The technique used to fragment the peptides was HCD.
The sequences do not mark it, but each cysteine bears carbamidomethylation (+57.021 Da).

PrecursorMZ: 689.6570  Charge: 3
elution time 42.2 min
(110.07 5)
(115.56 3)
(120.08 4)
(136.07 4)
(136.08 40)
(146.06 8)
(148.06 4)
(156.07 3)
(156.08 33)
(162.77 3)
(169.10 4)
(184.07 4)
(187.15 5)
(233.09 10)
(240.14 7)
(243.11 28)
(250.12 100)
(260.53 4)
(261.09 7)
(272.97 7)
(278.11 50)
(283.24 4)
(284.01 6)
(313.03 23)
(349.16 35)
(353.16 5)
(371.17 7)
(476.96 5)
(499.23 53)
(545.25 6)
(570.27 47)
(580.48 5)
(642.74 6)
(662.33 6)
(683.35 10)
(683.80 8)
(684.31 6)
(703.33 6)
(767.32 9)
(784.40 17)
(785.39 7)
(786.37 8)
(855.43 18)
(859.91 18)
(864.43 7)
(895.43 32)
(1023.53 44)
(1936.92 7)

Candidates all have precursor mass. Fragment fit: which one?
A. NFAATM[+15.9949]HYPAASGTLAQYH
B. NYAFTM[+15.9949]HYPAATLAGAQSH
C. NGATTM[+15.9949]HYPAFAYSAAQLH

The answer is NYAFTM[+15.9949]HYPAATLAGAQSH, option B. Matched fragment ions of the b and y series: 1 for A, 16 for B and 2 for C.

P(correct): 99%
Annotation: 156.08 (y1); 243.11 (y2); 371.17 (y3); 499.23 (y5); 250.12 (y5++); 570.27 (y6); 683.35 (y7); 784.40 (y8); 855.43 (y9); 1023.53 (y11); 662.33 (y13++); 786.37 (y15++); 859.91 (y16++); 895.43 (y17++); 278.11 (b2); 349.16 (b3); 353.16 (y3-H2O); 261.09 (b2-NH3); 683.80 (b12-H2O++); 169.10 (PA internal); 240.14 (PAA internal); 110.07 (H immonium); 120.08 (F immonium); 136.08 (Y immonium)